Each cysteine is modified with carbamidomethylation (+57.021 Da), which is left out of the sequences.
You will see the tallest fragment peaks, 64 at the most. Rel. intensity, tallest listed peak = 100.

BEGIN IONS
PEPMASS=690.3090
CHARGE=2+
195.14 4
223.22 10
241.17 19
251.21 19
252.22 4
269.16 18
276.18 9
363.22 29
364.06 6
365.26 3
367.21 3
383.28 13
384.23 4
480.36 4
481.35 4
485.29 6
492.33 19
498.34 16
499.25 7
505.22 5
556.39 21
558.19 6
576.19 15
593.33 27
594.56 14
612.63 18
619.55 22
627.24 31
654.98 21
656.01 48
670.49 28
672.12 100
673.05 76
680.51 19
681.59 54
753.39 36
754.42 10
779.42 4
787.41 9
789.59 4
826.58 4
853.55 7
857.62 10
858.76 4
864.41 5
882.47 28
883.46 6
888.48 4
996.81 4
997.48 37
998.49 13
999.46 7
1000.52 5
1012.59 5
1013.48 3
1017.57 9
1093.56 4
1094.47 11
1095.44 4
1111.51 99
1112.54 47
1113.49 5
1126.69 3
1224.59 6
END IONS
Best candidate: (+42.01)-LLNDECTESTR - 0.75
Interpreted peaks:
y2	276.18
y3	363.22
y4	492.33
y5	593.33
y6	753.39
y7	882.47
y8	997.48
y9	1111.51
y9 2+	556.39
y10	1224.59
b2	269.16
b3	383.28
b4	498.34
b5	627.24
b6	787.41
b7	888.48
b8	1017.57
y7-H2O	864.41
y9-H2O	1093.56
y9-NH3	1094.47
b2-H2O	251.21
b4-H2O	480.36
a2	241.17
precursor-H2O 2+	681.59
y3 13C	364.06
b3 13C	384.23
y6 13C	754.42
y7 13C	883.46
y8 13C	998.49
y9-NH3 13C	1095.44
y9 13C	1112.54

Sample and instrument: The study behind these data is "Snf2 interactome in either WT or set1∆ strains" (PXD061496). Origin (species): Saccharomyces cerevisiae. Digest: trypsin. Instrument used: Orbitrap Fusion. Expect fragment mass errors of up to 0.5 m/z.